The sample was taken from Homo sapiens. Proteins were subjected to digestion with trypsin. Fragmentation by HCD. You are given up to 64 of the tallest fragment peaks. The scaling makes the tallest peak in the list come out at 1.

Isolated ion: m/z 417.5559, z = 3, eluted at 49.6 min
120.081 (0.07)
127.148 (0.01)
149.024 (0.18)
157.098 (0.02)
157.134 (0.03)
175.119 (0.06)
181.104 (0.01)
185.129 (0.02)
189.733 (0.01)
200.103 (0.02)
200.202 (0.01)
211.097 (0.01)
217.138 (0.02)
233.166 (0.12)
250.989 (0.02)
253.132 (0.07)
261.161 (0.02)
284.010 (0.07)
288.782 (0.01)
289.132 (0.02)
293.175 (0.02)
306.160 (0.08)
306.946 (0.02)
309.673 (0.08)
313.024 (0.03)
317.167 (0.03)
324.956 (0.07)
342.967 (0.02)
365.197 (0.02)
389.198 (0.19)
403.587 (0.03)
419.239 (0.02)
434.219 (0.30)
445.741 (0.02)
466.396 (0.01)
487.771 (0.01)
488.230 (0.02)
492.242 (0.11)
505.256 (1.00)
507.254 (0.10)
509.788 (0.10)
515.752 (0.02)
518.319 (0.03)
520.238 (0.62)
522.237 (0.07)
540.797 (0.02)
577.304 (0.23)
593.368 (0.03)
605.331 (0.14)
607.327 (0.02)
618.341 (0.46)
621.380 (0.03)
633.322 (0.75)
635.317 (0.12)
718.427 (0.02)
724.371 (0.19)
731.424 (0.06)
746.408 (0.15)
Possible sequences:
- RTMMLLAQMR 0.99
Modified residues: none; Calculated mass: 1249.6457 Da; Protein match: Interferon alpha-6 (IFNA6, P05013); Organism: Homo sapiens; Neutral mass: 1249.646 Da
Explained peaks: y4+ (505.256), b5+ (633.322), b4+ (520.238), y5+ (618.341), y3+ (434.219), b3+ (389.198), b6+ (746.408), a5+ (605.331), a4+ (492.242), y2+ (306.160), y5++ (309.673), y4++ (253.132), y6+ (731.424), y1+ (175.119), internal LA-CO (157.134), b5++ (317.167), internal AQ (200.103), b6-NH3++ (365.197), y2-NH3+ (289.132), y4-NH3+ (488.230), internal LA (185.129)